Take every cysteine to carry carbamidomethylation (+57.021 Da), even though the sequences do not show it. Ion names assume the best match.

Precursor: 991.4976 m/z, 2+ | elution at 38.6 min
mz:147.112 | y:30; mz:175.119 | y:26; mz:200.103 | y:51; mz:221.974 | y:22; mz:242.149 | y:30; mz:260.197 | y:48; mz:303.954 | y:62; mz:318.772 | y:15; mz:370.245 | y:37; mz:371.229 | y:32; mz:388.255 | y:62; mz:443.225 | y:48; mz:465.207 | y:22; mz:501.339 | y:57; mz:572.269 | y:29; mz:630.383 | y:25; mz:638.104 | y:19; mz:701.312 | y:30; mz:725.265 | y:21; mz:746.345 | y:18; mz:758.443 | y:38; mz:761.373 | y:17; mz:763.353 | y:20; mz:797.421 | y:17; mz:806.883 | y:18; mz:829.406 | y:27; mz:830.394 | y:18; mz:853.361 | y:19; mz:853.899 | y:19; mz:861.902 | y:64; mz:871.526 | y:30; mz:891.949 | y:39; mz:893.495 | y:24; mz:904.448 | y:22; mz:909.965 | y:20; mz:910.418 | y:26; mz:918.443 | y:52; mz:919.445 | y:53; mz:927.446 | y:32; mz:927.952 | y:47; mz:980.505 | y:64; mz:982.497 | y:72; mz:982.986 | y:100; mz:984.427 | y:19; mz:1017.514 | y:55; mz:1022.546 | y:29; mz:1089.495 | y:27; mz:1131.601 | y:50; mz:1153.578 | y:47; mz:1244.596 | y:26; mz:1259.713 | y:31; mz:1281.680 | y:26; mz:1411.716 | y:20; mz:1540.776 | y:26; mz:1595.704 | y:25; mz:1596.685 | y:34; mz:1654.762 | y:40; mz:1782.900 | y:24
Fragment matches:
147.112 y1 +K
260.197 y2 +L
388.255 y3 +Q
501.339 y4 +I
630.383 y5 +E
758.443 y6 +Q
871.526 y7 +I
1022.546 y8 +E[Cation:Na]
1153.578 y9 +M
1281.680 y10 +K
1782.900 y14
891.949 y14^2+
200.103 b2 +AQ
443.225 b4 +KD
572.269 b5 +E
701.312 b6 +E
829.406 b7 +K
861.902 b14^2+
918.443 b15^2+ +L
370.245 y3-H2O
371.229 y3-NH3
982.497 p-H2O^2+
982.986 p-NH3^2+
242.149 int(IQ)
Candidate: AQKDEEKMEIQEIQLK with a sodium ion in place of a proton (+21.982 Da); the site is not settled (confidence 90%)
Organism: Mus musculus | Observed mass: 1980.981 Da

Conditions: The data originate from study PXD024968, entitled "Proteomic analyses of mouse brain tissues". The sample was taken from Mus musculus. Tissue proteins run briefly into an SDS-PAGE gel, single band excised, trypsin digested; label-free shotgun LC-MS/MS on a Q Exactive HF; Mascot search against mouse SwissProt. The digestion used trypsin. The mass spectrometer used was Q Exactive HF, with HCD as the fragmentation method.